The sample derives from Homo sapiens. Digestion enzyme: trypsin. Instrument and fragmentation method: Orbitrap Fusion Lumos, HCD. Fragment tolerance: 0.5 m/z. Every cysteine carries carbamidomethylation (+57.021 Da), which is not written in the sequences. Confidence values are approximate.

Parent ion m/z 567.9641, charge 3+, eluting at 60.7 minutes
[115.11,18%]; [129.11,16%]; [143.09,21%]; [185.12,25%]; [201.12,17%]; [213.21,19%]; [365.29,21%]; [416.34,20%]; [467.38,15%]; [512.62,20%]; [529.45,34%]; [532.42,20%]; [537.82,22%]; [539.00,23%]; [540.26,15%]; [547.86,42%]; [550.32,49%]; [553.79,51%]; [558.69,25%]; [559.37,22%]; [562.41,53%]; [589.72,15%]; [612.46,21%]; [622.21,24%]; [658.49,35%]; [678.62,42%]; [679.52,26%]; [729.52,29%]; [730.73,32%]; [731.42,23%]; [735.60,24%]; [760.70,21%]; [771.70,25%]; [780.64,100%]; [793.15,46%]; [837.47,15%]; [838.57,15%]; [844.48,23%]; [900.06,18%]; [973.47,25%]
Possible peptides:
1. [Carbamyl]-VVDRDSEEAEIIRK - very likely
Modifications: carbamylation on the N-terminus; Calculated mass: 1700.8693 Da; Matched intensity: 36%; Bond coverage: 8 of 13; From protein: Poly [ADP-ribose] polymerase 1 (PARP1, P09874); Protein positions: 803-816; Organism: Homo sapiens; Neutral mass: 1700.870 Da; Order taken from the database: D3-D5, S6-E7, I12-K14
Ions assigned: 115.11 a1; 129.11 y1-H2O; 143.09 b1; 365.29 y6++; 416.34 y3; 529.45 y4; 537.82 y9++; 658.49 y5; 729.52 y6; 730.73 y12++; 780.64 y13++; 844.48 b7; 973.47 b8